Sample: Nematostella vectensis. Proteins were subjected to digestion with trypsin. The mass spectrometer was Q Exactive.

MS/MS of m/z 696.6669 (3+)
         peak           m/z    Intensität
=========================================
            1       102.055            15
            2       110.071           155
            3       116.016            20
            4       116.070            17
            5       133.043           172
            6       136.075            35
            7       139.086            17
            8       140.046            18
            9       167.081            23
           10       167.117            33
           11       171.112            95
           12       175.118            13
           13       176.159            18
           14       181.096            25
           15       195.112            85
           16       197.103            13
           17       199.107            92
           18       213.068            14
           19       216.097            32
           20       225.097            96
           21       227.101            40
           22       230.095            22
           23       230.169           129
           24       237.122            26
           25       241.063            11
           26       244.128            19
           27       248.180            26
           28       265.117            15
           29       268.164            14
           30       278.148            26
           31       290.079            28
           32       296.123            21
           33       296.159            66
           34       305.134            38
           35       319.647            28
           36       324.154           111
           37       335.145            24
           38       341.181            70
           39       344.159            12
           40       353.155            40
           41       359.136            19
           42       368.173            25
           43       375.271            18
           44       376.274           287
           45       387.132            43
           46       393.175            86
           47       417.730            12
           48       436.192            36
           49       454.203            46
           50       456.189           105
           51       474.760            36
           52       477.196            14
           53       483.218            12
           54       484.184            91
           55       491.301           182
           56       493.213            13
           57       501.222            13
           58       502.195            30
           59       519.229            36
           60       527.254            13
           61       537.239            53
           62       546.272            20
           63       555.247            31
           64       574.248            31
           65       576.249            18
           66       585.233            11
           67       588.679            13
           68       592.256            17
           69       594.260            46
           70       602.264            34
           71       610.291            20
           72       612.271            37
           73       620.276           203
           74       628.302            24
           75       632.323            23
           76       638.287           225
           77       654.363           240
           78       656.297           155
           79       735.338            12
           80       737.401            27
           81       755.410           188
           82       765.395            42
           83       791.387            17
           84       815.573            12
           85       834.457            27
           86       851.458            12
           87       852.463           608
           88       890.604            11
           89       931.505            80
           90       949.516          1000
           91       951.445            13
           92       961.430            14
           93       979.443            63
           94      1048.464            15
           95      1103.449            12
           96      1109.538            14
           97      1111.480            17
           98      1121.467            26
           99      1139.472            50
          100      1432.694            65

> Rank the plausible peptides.
HSQTTTPPEC(cam)PPTYDK(tmt), secure, 99%

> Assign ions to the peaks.
102.06 E immonium
110.07 H immonium
133.04 C(cam) immonium
136.08 Y immonium
167.12 internal PP-28
171.11 internal TP-28
181.10 internal TP-18
195.11 internal PP
197.10 a2
199.11 internal TP
216.10 internal SQ
225.10 b2
227.10 internal PE
230.17 cleaved tag
237.12 internal TY-28
265.12 internal TY
278.15 internal TPP-18
290.08 internal EC(cam)
296.16 internal TPP
319.65 b6-18^2
324.15 internal PPE
335.15 b3-18
353.16 b3
368.17 b7-18^2
376.27 y1
387.13 internal PEC(cam)
417.73 y5-18^2
436.19 b4-18
454.20 b4
456.19 internal C(cam)PPT
477.20 internal PTYD
484.18 internal PPEC(cam)
491.30 y2
527.25 a5
537.24 b5-18
546.27 y7-18^2
555.25 b5
574.25 internal PPTYD
628.30 a6
638.29 b6-18
654.36 y3
656.30 b6
735.34 b7-18
737.40 y4-18
755.41 y4
834.46 y5-18
852.46 y5
931.51 y6-18
949.52 y6
951.45 a9
961.43 b9-18
979.44 b9
1109.54 y7
1111.48 a10
1121.47 b10-18
1139.47 b10
1432.69 y10

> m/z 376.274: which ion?
The peak at m/z 376.274 is y1: the last residue (K), charge 1+.

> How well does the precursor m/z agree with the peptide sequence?
The deviation from the calculated m/z of 696.6684 is -2.1 ppm.

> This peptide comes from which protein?
Collagen IV NC1 domain-containing protein (NEMVEDRAFT_v1g221793, A7T3G2), residues 481 to 496 (shared; other genes: 1).

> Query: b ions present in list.
b2, b3, b4, b5, b6, b9 and b10.